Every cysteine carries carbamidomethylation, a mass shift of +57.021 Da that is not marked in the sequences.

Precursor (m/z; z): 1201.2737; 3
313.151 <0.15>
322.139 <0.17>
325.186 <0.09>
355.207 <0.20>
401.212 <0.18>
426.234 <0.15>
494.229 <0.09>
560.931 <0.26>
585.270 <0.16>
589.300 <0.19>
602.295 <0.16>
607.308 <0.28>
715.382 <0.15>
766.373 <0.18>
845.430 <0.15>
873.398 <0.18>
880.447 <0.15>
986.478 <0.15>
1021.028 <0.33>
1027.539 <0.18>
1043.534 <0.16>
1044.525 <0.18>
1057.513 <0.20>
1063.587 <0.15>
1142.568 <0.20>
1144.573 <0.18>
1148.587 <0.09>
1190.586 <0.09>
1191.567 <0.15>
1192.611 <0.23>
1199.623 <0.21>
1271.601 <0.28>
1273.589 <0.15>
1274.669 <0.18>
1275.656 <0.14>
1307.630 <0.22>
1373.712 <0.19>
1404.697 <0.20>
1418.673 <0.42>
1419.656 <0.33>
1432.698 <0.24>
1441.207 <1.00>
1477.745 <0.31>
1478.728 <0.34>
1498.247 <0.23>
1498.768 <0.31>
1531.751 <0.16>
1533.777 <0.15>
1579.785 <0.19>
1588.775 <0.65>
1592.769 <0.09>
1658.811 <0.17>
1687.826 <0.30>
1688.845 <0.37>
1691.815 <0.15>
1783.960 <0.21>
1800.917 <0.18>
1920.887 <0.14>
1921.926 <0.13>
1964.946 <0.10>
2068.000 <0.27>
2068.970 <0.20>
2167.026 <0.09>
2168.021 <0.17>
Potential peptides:
- IATSAYIPLNNYLVFNDVDGLYTYTFEAERK with an M+1 precursor	0.75
- IATSAYIPLNN[Deamidated]YLVFNDVDGLYTYTFEAERK	0.05
- IATSAYIPLN[Deamidated]NYLVFNDVDGLYTYTFEAERK	0.05
- something else	0.15
Protein match: NEDD8-activating enzyme E1 catalytic subunit (UBA3, Q8TBC4)
Precursor neutral mass: 3600.799 Da (M+1 peak)
Matched peaks, taking the likeliest candidate:
1441.207 y24++
1477.745 y12+
607.308 b6+
2068.000 y17+
1432.698 y24-NH3++
1307.630 y10+
589.300 b6-H2O+
1027.539 b10-NH3+
1144.573 y9+
2168.021 y18+ isotope
322.139 internal SAY
1043.534 y8+
602.295 internal PLNNY
880.447 y7+
1691.815 y14+
426.234 b5-H2O+
715.382 internal PLNNYL
1920.887 y16+
325.186 internal PLN
1592.769 y13+
2167.026 y18+

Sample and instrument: Material from Homo sapiens was analysed. Conditions of this sample: strain: NB4; material: cells; medium: RPMI-1640; method: label-free nanoLC-MS/MS, Q Exactive, Top10 HCD. Protease for the digest: trypsin. MS2 fragmentation method: HCD.